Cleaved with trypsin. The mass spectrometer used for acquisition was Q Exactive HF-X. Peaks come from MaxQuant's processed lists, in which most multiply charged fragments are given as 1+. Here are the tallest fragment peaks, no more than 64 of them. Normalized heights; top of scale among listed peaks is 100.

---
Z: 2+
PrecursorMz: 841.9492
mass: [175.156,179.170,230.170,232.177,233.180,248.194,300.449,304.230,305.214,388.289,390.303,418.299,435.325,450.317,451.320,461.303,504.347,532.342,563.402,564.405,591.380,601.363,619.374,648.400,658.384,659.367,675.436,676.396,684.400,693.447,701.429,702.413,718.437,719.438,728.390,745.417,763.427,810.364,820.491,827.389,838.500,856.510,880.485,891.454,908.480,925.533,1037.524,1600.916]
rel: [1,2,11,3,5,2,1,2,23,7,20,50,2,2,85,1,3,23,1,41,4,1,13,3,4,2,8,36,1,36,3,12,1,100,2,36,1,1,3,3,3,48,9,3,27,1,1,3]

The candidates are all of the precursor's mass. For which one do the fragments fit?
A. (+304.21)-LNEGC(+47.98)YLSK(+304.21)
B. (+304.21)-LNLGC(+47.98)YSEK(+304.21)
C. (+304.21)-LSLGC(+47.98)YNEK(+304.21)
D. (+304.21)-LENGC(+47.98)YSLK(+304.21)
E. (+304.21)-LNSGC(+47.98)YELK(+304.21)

(E)
Matching b and y ions: 3 for A, 3 for B, 3 for C, 3 for D and 9 for E.

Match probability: 0.90
Identified fragments: {"305.214": "whole tag", "390.303": "a1", "418.299": "b1", "451.320": "y1", "504.347": "a2", "532.342": "b2", "564.405": "y2", "591.380": "a3", "601.363": "b3-H2O", "619.374": "b3", "648.400": "a4", "658.384": "b4-H2O", "659.367": "b4-NH3", "675.436": "y3-H2O", "676.396": "b4", "693.447": "y3", "810.364": "b5-NH3", "827.389": "b5", "838.500": "y4-H2O", "856.510": "y4"}